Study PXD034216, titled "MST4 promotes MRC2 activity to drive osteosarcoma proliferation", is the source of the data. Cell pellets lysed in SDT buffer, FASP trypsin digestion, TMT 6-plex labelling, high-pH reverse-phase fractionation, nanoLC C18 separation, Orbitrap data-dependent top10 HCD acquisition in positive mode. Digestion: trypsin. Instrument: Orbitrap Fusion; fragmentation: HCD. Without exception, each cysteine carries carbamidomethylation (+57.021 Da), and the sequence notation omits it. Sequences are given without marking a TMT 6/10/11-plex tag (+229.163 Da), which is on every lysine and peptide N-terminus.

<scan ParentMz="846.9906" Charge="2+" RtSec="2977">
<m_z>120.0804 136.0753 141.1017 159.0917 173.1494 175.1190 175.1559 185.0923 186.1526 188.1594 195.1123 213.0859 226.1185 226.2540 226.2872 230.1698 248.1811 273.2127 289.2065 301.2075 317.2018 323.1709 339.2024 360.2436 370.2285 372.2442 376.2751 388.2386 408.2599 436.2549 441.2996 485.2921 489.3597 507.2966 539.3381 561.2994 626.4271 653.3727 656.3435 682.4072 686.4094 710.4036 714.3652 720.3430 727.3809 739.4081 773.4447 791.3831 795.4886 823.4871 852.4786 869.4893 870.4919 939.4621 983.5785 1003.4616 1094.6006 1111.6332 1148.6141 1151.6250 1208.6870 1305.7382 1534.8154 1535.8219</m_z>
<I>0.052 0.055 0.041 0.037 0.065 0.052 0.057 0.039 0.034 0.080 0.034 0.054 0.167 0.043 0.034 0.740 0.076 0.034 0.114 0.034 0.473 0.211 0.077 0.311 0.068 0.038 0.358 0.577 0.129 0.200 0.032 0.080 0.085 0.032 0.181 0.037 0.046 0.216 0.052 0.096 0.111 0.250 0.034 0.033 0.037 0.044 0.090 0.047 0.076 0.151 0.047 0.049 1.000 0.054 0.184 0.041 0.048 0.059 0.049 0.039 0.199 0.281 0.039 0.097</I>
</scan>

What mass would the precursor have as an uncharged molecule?
Subtract 1.00728 from the m/z and multiply the result by 2: 1691.967 Da.

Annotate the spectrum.
376.2751 is y1 +K, 539.3381 is y2 +Y, 686.4094 is y3 +F, 773.4447 is y4 +S, 870.4919 is y5 +P, 983.5785 is y6 +L, 1111.6332 is y7 +Q, 1208.6870 is y8 +P, 1305.7382 is y9 +P, 653.3727 is y9++, 317.2018 is b1 +S, 388.2386 is b2 +A, 485.2921 is b3 +P, 710.4036 is b5 +PQ, 823.4871 is b6 +L, 852.4786 is y5-H2O, 1094.6006 is y7-NH3, 370.2285 is b2-H2O, 289.2065 is a1, 360.2436 is a2, 682.4072 is a5, 795.4886 is a6, 185.0923 is int(PS), 195.1123 is int(PP), 226.1185 is int(PQ), 323.1709 is int(PPQ), 339.2024 is int(PQL), 436.2549 is int(PPQL), 120.0804 is imm. F, 136.0753 is imm. Y, 230.1698 is tag ion

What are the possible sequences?
SAPPQLPSFYK - almost certain

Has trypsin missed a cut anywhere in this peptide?
Missed cleavages: none.

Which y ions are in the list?
y1, y2, y3, y4, y5, y6, y7, y8 and y9.

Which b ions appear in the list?
b1, b2, b3, b5 and b6.

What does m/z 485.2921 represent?
Identity of m/z 485.2921: b3 - the first 3 residues (SAP), charge 1+.